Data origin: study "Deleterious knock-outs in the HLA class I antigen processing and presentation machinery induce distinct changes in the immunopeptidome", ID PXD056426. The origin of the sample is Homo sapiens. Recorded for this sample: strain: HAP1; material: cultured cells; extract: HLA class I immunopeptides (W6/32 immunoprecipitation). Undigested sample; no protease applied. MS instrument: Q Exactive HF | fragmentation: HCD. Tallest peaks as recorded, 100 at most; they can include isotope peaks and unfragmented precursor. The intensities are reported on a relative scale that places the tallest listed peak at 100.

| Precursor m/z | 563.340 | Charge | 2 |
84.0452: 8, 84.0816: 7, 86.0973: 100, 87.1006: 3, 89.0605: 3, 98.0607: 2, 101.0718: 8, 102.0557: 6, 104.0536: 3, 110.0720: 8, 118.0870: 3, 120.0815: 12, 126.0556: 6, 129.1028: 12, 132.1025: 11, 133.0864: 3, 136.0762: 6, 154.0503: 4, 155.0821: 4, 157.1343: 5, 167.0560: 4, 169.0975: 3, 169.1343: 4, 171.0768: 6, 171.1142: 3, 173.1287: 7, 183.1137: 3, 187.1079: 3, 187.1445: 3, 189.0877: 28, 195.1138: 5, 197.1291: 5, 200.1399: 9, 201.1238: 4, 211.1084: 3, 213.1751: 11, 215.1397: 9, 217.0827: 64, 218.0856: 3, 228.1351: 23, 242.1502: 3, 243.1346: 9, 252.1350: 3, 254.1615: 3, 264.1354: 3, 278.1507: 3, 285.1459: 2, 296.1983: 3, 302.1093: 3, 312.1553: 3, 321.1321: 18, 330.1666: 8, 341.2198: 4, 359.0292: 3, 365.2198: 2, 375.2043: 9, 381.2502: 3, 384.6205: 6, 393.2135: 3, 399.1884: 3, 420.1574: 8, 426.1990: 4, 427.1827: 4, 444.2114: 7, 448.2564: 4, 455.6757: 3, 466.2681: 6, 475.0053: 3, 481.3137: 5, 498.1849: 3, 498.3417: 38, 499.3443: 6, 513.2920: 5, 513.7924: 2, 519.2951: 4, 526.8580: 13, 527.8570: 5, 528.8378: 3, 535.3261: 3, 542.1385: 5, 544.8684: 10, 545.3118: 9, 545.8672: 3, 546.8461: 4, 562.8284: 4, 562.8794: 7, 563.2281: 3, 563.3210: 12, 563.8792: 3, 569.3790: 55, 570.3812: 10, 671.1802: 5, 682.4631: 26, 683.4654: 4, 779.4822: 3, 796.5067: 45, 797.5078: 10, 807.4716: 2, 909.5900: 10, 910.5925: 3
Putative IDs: {"SEINIAPRIL": "firm"}
Modifications: none
Bonds covered: 6 of 9
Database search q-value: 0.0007
Taxon: Homo sapiens
Observed mass: 1124.665 Da
Order taken from the database: S1-E2, P7-I9
Fragment assignments:
- 84.0452: imm(E-H2O)
- 86.0973: imm(L/I)
- 87.1006: imm(L/I) iso1
- 102.0557: imm(E)
- 132.1025: y1
- 169.0975: AP internal
- 189.0877: a2
- 200.1399: IN-CO internal
- 215.1397: EI-CO internal
- 217.0827: b2
- 218.0856: b2 iso1
- 228.1351: IN internal
- 243.1346: EI internal
- 254.1615: PR internal
- 312.1553: b3-H2O
- 330.1666: b3
- 341.2198: INI internal
- 426.1990: b4-H2O
- 427.1827: b4-NH3
- 444.2114: b4
- 481.3137: y4-NH3
- 498.3417: y4
- 499.3443: y4 iso1
- 569.3790: y5
- 570.3812: y5 iso1
- 682.4631: y6
- 683.4654: y6 iso1
- 779.4822: y7-NH3
- 796.5067: y7
- 797.5078: y7 iso1
- 909.5900: y8
- 910.5925: y8 iso1